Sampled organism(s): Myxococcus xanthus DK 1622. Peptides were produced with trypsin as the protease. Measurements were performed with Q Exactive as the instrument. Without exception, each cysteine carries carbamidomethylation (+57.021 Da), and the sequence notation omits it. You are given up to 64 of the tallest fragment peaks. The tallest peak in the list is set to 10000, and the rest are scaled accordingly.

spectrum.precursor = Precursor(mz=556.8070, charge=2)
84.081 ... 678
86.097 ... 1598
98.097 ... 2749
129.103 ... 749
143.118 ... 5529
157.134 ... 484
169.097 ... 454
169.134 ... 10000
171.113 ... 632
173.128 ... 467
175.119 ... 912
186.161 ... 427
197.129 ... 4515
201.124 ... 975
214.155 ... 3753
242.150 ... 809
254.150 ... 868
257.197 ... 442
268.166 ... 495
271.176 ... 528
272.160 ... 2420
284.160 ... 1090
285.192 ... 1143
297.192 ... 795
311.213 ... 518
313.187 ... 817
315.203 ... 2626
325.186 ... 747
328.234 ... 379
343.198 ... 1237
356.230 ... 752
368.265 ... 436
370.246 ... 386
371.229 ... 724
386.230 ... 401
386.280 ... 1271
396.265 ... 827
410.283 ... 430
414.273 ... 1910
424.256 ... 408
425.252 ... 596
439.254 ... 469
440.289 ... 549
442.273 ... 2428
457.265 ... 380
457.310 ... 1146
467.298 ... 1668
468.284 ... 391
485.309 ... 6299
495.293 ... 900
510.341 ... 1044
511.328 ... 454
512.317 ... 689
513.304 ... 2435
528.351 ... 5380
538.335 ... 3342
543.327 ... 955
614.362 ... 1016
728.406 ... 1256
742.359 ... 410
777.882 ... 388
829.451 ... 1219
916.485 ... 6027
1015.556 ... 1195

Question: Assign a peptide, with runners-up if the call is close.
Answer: PVSTNATPLGR - 0.99

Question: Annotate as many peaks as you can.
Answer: 86.097 = immonium L/I, 169.134 = a2, 175.119 = y1, 197.129 = b2, 268.166 = int. PLG, 284.160 = b3, 425.252 = y4-NH3, 442.273 = y4, 543.327 = y5, 614.362 = y6, 728.406 = y7, 829.451 = y8, 916.485 = y9, 1015.556 = y10

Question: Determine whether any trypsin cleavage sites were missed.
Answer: None present.

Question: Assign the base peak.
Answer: The peak at m/z 169.134 belongs to a2, i.e. the first 2 residues (PV), charge 1+, minus CO.

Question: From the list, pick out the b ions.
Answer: b2 and b3.